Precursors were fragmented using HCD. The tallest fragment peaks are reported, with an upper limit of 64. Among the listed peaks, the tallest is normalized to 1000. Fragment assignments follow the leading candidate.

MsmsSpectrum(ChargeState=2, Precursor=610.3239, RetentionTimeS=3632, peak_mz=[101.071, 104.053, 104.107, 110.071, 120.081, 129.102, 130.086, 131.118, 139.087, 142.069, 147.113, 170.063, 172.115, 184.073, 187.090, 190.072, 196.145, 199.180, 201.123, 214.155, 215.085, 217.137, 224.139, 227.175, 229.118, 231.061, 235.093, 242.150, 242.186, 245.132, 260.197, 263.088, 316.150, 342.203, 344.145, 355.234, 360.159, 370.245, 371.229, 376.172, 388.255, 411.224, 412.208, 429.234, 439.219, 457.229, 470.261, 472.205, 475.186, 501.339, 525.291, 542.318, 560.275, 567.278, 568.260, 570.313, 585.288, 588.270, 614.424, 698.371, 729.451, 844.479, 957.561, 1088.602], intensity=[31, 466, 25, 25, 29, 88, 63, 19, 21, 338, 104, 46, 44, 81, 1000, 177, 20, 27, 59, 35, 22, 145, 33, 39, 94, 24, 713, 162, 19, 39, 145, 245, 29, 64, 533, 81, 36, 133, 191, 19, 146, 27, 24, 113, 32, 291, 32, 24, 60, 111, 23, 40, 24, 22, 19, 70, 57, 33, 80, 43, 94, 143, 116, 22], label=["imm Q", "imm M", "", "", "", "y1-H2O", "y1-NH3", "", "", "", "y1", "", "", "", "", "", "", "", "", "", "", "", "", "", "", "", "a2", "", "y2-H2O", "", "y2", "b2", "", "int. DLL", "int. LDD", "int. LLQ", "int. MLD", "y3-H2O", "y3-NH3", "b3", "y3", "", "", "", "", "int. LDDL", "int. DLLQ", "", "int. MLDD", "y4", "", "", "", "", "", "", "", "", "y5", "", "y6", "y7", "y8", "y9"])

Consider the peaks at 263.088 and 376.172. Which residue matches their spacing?
Taking the difference yields 113.084, in agreement with leucine or isoleucine (L/I), residue mass 113.084.

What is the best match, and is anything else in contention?
1) MMLDDLLQLK [very high]

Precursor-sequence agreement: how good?
With a calculated m/z of 610.3249, the error comes to -1.6 ppm.

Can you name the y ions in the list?
y1, y2, y3, y4, y5, y6, y7, y8 and y9.